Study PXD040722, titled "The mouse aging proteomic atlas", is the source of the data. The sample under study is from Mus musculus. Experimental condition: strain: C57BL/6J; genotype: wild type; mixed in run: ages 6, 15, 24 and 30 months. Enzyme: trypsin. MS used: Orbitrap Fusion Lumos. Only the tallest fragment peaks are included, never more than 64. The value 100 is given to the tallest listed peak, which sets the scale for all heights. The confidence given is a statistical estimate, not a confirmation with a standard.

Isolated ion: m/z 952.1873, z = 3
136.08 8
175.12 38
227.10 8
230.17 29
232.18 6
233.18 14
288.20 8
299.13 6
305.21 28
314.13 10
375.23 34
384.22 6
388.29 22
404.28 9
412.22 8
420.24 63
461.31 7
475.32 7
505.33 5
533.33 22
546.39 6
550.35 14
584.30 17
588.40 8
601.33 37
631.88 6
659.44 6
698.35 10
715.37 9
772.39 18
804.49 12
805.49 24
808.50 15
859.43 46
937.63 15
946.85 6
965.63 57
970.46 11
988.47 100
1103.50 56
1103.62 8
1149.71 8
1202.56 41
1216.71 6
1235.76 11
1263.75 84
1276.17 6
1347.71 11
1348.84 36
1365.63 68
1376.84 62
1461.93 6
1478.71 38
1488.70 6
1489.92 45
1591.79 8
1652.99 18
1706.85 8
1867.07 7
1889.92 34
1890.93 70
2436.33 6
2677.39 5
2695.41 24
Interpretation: [TMTpro]-DLK[TMTpro]PSNILYVDESGNPESIR
P(correct): 99%
Alternative assignments: n/a
Modified residues: a TMTpro tag on the N-terminus and a TMTpro tag on K3
Theoretical neutral mass: 2853.5369 Da
Backbone bonds with an ion: 17 of 19
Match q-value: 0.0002
Order taken from the database: P4-S5, P16-E17
Annotated peaks: immonium Y 136.08; y1 175.12; internal PE 227.10; y2 288.20; internal PSN 299.13; tag ion 305.21; internal PES 314.13; y3 375.23; internal PSNI 412.22; b1 420.24; a2 505.33; b2 533.33; internal LK[TMTpro] 546.39; y5-NH3 584.30; y5 601.33; y6-NH3 698.35; y6 715.37; y7 772.39; y8 859.43; a3 937.63; b3 965.63; y9-H2O 970.46; y9 988.47; y10 1103.50; b5 1149.71; y11 1202.56; a6 1235.76; b6 1263.75; a7 1348.84; y12 1365.63; b7 1376.84; a8 1461.93; y13 1478.71; b8 1489.92; y14 1591.79; b9 1652.99; b11 1867.07; y17 1889.92; y17 isotope 1890.93